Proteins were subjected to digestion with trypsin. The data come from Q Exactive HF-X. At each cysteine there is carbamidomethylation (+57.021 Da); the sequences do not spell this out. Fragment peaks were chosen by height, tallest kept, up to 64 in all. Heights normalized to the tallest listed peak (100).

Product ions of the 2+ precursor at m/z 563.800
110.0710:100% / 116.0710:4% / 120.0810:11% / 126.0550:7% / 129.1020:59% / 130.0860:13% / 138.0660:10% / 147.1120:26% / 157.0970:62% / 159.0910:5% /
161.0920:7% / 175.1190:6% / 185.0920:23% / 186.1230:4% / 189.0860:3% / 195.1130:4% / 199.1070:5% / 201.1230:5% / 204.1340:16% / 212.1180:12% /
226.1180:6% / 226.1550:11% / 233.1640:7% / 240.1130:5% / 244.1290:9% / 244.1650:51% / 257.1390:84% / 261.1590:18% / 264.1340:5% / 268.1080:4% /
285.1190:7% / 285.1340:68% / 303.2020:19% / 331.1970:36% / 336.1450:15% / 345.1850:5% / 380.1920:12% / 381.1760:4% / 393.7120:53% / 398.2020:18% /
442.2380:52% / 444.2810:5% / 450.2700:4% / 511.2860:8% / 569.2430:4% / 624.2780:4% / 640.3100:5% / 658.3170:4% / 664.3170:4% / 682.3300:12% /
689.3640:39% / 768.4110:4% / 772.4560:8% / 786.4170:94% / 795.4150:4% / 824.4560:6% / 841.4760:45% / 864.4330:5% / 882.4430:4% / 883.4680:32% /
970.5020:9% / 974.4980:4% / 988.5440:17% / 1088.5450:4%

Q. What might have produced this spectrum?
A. GVSPPPSNMLK
Match confidence: very strong
Alternative assignments: -

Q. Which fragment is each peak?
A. 129.1020 a2; 130.0860 y1-17; 147.1120 y1; 157.0970 b2; 226.1180 b3-18; 244.1290 b3; 345.1850 y6^2; 393.7120 y7^2; 442.2380 y8^2; 624.2780 int PPPSNM; 640.3100 int PPSNML; 689.3640 y6; 768.4110 y7-18; 786.4170 y7; 883.4680 y8; 970.5020 y9

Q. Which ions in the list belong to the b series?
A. b2 and b3.

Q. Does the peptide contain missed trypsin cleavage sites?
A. None.